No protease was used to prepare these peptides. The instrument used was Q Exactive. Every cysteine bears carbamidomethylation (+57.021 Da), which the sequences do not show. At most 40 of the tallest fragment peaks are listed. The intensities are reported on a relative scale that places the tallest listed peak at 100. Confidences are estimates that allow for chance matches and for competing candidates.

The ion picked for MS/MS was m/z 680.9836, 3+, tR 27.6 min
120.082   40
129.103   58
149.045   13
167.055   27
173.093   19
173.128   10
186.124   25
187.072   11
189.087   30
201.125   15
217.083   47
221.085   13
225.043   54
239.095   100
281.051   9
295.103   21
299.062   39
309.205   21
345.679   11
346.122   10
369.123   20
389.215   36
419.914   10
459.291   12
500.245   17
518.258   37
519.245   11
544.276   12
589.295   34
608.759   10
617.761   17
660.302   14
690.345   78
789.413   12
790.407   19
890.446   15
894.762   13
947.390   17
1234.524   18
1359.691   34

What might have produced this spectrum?
1. SEETKENEGFTVTAEGKGQ	confident, 99%

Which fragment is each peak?
120.082  imm. F
173.093  internal-TA
173.128  internal-TV-CO
186.124  internal-GK
187.072  y2-NH3
189.087  a2
201.125  internal-TV
217.083  b2
345.679  y7 2+
346.122  b3
389.215  y4
500.245  y5-H2O
518.258  y5
589.295  y6
617.761  b11-H2O 2+
690.345  y7
789.413  y8
947.390  b8
1234.524  b11-H2O

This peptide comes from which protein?
Complement C3 (C3, P01024), residues 1321 to 1339.

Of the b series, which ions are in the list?
b2, b3 and b8.

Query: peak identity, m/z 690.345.
Peak at m/z 690.345, assigned y7: the last 7 residues (TAEGKGQ), charge 1+.

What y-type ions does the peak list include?
y4, y5, y6, y7 and y8.